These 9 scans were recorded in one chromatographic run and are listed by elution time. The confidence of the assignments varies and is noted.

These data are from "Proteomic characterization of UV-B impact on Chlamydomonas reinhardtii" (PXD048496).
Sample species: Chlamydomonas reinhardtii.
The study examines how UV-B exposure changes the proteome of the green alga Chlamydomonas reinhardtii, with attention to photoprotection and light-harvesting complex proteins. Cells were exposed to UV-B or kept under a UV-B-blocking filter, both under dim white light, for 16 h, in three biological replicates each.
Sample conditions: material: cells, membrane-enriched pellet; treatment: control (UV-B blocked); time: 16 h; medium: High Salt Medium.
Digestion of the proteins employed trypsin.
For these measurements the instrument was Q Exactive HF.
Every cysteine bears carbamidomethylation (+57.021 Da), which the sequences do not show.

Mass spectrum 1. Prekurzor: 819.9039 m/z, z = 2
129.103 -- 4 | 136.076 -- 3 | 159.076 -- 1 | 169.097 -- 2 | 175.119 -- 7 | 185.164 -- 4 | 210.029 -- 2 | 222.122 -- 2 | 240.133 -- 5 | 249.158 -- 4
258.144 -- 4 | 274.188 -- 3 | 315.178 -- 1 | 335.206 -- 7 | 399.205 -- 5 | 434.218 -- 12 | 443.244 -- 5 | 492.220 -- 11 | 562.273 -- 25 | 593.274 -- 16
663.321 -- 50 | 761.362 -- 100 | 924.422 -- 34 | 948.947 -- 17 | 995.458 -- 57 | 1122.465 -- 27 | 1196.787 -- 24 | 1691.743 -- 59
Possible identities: no reliable match
Measured neutral mass: 1637.793 Da

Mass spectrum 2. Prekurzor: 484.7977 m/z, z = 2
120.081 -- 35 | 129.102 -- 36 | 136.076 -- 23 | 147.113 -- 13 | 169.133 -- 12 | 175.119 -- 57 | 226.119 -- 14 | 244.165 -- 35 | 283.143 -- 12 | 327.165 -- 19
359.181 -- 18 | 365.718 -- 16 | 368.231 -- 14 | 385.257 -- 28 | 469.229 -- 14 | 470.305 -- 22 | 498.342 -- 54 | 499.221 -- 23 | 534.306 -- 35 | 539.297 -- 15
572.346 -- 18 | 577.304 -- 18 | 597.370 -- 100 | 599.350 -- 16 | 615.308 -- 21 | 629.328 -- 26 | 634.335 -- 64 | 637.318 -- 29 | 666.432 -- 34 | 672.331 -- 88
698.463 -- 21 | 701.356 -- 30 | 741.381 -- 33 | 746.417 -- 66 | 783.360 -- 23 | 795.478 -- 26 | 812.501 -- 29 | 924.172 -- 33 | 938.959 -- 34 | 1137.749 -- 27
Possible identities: {"GVNTVLPIR": "90%"}
Theoretical neutral mass: 967.5815 Da
Matched intensity: 22%
Cleavages seen: 5 of 8
Measured neutral mass: 967.581 Da
Fragment matches: 129.102 (a2); 175.119 (y1); 368.231 (y3-NH3); 385.257 (y3); 498.342 (y4); 698.463 (y6); 795.478 (y7-NH3); 812.501 (y7)

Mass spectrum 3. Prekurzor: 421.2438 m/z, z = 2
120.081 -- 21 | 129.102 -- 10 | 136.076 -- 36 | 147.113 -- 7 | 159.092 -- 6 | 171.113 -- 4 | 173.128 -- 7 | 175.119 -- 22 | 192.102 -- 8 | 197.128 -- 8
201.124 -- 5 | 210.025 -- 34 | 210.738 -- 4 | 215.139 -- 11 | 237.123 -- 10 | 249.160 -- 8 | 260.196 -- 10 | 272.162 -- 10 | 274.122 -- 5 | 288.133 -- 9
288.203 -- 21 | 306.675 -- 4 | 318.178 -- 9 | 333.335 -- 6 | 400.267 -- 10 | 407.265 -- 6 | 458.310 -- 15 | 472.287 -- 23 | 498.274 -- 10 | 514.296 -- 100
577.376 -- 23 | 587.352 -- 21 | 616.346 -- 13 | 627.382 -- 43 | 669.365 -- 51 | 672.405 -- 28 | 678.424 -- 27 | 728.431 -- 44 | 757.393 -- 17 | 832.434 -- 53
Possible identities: {"YTGLFLK": "90%"}
Theoretical neutral mass: 840.4745 Da
Matched intensity: 20%
Cleavages seen: 5 of 6
Measured neutral mass: 840.473 Da
Fragment matches: 120.081 (imm. F); 129.102 (y1-H2O); 136.076 (imm. Y); 147.113 (y1); 237.123 (a2); 260.196 (y2); 407.265 (y3); 577.376 (y5); 678.424 (y6)

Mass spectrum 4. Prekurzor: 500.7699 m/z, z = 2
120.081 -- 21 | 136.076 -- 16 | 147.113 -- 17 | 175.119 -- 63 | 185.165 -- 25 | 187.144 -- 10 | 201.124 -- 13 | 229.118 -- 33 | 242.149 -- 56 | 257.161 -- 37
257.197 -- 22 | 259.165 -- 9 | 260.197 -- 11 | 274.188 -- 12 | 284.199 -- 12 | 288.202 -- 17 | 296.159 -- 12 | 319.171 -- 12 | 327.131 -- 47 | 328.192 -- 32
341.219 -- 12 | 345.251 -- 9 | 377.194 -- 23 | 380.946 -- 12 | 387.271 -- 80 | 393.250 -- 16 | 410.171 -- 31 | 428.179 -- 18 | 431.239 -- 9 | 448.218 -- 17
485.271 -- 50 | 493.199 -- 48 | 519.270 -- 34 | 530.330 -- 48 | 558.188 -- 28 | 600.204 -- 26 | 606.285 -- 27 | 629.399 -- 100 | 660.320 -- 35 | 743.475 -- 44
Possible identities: {"GALVPDNTTI": "45%"}
Measured neutral mass: 999.525 Da
Fragment matches: 242.149 (b3); 341.219 (b4); 660.320 (y6)

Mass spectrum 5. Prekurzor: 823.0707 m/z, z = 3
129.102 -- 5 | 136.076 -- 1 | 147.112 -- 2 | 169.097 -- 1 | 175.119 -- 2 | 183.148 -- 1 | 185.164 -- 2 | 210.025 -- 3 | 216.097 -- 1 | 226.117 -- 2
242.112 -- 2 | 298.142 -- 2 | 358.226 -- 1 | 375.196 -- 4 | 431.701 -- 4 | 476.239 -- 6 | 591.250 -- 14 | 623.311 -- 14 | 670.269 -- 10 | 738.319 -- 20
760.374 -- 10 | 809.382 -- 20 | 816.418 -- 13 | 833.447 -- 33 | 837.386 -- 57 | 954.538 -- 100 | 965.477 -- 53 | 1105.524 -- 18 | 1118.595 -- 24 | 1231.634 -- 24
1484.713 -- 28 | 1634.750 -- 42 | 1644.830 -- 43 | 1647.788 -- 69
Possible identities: no reliable match
Measured neutral mass: 2466.190 Da

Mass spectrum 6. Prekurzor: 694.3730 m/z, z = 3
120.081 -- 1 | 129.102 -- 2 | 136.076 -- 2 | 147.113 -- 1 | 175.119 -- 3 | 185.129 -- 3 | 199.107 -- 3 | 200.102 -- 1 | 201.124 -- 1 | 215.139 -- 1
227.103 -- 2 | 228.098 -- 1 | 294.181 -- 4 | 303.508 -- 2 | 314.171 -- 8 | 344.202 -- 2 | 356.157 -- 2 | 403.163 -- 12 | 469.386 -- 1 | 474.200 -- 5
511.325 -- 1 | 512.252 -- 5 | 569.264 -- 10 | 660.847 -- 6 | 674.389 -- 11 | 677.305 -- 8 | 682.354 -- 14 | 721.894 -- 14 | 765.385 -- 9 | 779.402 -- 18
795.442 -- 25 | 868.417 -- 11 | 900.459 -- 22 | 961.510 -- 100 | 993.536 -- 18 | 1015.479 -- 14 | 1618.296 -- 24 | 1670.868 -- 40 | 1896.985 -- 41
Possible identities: {"LAPELDAAIERGDSVAVAGAR": "85%"}
Theoretical neutral mass: 2080.0913 Da
Matched intensity: 33%
Cleavages seen: 6 of 20
Measured neutral mass: 2080.097 Da
Fragment matches: 175.119 (y1); 185.129 (b2); 200.102 (AGA internal); 314.171 (AIE internal); 721.894 (y15++); 779.402 (y16++); 900.459 (y18++); 1670.868 (y17); 1896.985 (y19)

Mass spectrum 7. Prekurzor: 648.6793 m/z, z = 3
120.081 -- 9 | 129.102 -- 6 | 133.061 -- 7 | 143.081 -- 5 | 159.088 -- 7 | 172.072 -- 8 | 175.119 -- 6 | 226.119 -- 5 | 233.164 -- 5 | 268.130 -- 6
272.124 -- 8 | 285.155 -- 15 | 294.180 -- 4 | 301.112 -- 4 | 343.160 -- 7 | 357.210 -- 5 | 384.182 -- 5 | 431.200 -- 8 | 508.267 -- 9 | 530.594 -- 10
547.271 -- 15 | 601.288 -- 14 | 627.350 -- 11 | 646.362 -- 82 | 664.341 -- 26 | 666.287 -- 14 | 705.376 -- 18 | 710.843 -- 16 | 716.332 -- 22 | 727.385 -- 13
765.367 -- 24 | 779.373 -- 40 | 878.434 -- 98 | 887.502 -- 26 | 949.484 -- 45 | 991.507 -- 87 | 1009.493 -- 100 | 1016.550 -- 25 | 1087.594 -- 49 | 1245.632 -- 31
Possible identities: {"AAEALAATSAAEAVEELKAK": "85%"}
Theoretical neutral mass: 1943.0211 Da
Matched intensity: 14%
Cleavages seen: 6 of 19
Measured neutral mass: 1943.016 Da
Fragment matches: 129.102 (y1-H2O); 143.081 (b2); 272.124 (b3); 343.160 (b4); 887.502 (y8); 1016.550 (y9); 1087.594 (y10)

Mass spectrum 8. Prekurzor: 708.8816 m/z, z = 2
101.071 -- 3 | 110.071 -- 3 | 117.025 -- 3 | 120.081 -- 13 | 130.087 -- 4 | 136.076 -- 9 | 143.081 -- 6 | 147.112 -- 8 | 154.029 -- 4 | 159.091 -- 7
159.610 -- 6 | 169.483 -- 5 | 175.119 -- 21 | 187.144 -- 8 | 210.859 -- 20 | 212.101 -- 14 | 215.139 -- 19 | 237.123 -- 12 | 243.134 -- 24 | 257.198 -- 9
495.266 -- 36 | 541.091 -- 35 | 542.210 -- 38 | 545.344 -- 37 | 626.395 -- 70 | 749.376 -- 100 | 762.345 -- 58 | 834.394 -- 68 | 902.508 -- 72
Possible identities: unknown
Measured neutral mass: 1415.749 Da

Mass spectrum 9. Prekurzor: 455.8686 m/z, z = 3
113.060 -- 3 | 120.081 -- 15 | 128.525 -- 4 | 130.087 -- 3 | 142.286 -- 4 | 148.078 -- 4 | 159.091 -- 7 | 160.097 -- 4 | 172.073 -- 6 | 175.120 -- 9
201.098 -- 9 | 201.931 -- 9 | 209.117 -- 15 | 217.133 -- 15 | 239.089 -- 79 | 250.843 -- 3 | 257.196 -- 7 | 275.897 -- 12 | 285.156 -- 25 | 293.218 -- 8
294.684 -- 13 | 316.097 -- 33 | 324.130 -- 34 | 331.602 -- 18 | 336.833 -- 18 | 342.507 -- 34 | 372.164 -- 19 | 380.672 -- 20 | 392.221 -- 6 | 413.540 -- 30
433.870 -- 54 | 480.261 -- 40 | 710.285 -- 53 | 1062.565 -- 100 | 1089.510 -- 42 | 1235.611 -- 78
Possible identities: no reliable match
Measured neutral mass: 1364.584 Da